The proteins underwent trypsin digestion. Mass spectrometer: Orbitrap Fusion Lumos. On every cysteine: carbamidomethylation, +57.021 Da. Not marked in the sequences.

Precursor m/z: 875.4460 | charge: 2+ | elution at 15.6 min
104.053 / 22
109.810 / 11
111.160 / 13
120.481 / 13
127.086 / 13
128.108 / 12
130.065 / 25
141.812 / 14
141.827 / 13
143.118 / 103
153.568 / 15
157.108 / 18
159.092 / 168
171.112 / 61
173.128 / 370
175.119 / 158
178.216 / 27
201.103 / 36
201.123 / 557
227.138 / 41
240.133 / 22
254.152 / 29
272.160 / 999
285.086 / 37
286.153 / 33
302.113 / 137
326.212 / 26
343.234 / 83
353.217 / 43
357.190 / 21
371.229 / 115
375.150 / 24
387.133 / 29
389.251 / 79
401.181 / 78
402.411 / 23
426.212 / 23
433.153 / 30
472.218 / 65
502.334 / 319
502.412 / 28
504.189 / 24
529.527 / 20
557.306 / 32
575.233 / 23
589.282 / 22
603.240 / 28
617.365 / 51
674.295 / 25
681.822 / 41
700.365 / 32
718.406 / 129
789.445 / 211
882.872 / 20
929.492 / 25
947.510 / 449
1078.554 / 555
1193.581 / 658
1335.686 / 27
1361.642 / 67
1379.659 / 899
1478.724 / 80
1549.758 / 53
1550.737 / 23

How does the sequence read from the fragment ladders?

The precursor m/z of 875.4460 at charge 2+ translates to a neutral mass of 1748.877 Da.

The y-ion series, read from the C-terminus, with a start of 19.018 (water plus a proton):
y1 175.119: +156.101 = R
y3 389.251: +214.132 = a gap that may be L/I + T (this step gives no order)
y4 502.334: +113.083 = L/I
y5 617.365: +115.031 = D
y6 718.406: +101.041 = T
y7 789.445: +71.039 = A
y9 947.510: +158.065 = a gap that may be A + S, or G + T (this step gives no order)
y10 1078.554: +131.044 = M
y11 1193.581: +115.027 = D
y12 1379.659: +186.078 = W
y13 1478.724: +99.065 = V
y14 1549.758: +71.034 = A
From the last y ion to the whole peptide (MH+): 200.13 = a gap that may be L/I + S, or T + V (this step gives no order)

The b-ion series, read from the N-terminus, with a start of 1.007 (one proton):
b2 201.123: +200.116 = a gap that may be L/I + S, or T + V (this step gives no order)
b3 272.160: +71.037 = A
b4 371.229: +99.069 = V
b5 557.306: +186.077 = W
b? 1361.642: +804.336 = a stretch of undetermined residues
(MH+ - H2O) less the final b ion: 370.23 = a stretch of undetermined residues

Combined: [200.116 Da]AVWDM[158.065 Da]ATDL[214.132 Da]R. These steps give only the mass of each gap. Any L could be I.

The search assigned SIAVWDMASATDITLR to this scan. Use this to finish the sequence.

The gap of 200.116 is SI, calculated 200.116.
The gap of 158.065 is AS, calculated 158.069.
The gap of 214.132 is TL, calculated 214.132.
Whole peptide: calculated 1748.877 Da, measured 1748.877.

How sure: 99%
Peaks accounted for: 104.053 M immonium; 143.118 int(AV-CO); 157.108 y1-H2O; 159.092 W immonium; 171.112 int(AV); 173.128 a2; 175.119 y1; 201.123 b2; 254.152 b3-H2O; 272.160 b3; 286.153 int(VW); 302.113 int(WD); 343.234 a4; 353.217 b4-H2O; 357.190 int(AVW); 371.229 b4; 375.150 int(SATD); 389.251 y3; 401.181 int(VWD); 433.153 int(WDM); 472.218 int(AVWD); 502.334 y4; 504.189 int(WDMA); 557.306 b5; 617.365 y5; 681.822 y12-NH3²⁺; 718.406 y6; 789.445 y7; 929.492 y9-H2O; 947.510 y9; 1078.554 y10; 1193.581 y11; 1361.642 b13; 1379.659 y12; 1478.724 y13; 1549.758 y14